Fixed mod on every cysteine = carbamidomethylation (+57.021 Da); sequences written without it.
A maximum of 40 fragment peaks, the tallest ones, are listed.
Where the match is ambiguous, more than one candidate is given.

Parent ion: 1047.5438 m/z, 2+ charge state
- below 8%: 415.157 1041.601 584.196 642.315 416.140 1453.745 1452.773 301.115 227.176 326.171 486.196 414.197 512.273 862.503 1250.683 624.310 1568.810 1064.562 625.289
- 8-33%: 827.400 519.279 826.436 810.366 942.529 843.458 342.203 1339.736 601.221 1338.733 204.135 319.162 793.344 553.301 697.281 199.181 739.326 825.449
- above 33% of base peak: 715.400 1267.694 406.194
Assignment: LLDANDNAPEVVQPVLSDGK
Certainty: 0.99
Chemical formula: C90H148N24O33
Share of listed intensity explained: 87%
Source protein: Protocadherin-12 (PCDH12, Q9NPG4)
Position in protein: 555-574
Residues whose order the peaks leave open: A4-D6, P9-E10, P14-V15, G19-K20
Assignments: 199.181 -> a2, 204.135 -> y2, 227.176 -> b2, 301.115 -> internal DAN, 319.162 -> y3, 326.171 -> internal PEV, 342.203 -> b3, 406.194 -> y4, 414.197 -> internal LDAN, 415.157 -> internal ANDN, 416.140 -> internal DAND, 512.273 -> internal PVLSD, 519.279 -> y5, 553.301 -> internal PEVVQ, 625.289 -> b6-NH3, 642.315 -> b6, 715.400 -> y7, 739.326 -> b7-NH3, 810.366 -> b8-NH3, 825.449 -> y8-H2O, 826.436 -> y8-NH3, 827.400 -> b8, 843.458 -> y8, 942.529 -> y9, 1041.601 -> y10, 1267.694 -> y12, 1338.733 -> y13, 1339.736 -> y13+i, 1452.773 -> y14

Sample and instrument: The sample originates from Homo sapiens. Fragmented by HCD.